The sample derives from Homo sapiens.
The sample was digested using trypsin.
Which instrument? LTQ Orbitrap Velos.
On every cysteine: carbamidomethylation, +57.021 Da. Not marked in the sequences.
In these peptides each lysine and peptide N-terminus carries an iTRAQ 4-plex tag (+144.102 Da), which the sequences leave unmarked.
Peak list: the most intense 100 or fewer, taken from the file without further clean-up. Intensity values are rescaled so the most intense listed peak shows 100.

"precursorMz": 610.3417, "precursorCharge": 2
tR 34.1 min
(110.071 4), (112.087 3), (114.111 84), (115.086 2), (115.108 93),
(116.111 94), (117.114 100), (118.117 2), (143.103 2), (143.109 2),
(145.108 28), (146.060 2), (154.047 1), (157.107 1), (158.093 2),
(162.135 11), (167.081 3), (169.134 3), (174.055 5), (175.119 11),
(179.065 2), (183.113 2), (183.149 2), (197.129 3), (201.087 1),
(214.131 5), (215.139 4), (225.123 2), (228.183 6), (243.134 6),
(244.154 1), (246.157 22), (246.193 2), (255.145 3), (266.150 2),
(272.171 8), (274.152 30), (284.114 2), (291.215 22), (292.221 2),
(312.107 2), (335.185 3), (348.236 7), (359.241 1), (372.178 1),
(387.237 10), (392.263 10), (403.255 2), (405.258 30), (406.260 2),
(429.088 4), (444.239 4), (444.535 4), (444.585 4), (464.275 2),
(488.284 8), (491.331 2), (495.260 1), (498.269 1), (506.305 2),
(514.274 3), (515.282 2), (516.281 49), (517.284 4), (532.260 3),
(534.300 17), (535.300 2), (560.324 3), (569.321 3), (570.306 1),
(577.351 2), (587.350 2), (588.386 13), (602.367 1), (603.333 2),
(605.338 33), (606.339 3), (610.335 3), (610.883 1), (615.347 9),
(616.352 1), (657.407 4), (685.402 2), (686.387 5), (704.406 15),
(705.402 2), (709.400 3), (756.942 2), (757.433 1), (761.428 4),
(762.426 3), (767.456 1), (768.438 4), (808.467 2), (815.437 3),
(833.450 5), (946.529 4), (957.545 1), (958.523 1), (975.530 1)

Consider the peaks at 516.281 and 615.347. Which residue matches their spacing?
The interval measures 99.066 and matches valine (V), residue mass 99.068.

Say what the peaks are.
291.215 (y1) | 348.236 (y2) | 405.258 (y3) | 534.300 (y4) | 605.338 (y5) | 704.406 (y6) | 833.450 (y7) | 946.529 (y8) | 274.152 (b1) | 387.237 (b2) | 516.281 (b3) | 615.347 (b4) | 686.387 (b5) | 498.269 (b3-H2O) | 246.157 (a1) | 359.241 (a2) | 488.284 (a3) | 587.350 (a4) | 610.335 (prec++) | 201.087 (int AE) | 215.139 (int LE-CO) | 225.123 (int LE-H2O) | 243.134 (int LE) | 145.108 (whole tag) | 114.111 (reporter) | 115.108 (reporter) | 116.111 (reporter) | 117.114 (reporter) | 118.117 (reporter 13C) | 292.221 (y1 13C) | 406.260 (y3 13C) | 517.284 (b3 13C) | 535.300 (y4 13C) | 606.339 (y5 13C) | 616.352 (b4 13C) | 705.402 (y6 13C)

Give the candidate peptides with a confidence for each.
ELEVAEGGK (very high)

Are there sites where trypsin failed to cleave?
No.

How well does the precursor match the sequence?
Against the calculated m/z of 610.3423, the error is -0.9 ppm.

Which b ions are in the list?
b1, b2, b3, b4 and b5.

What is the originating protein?
Hsp90 co-chaperone Cdc37 (CDC37, Q16543), residues 70 to 78.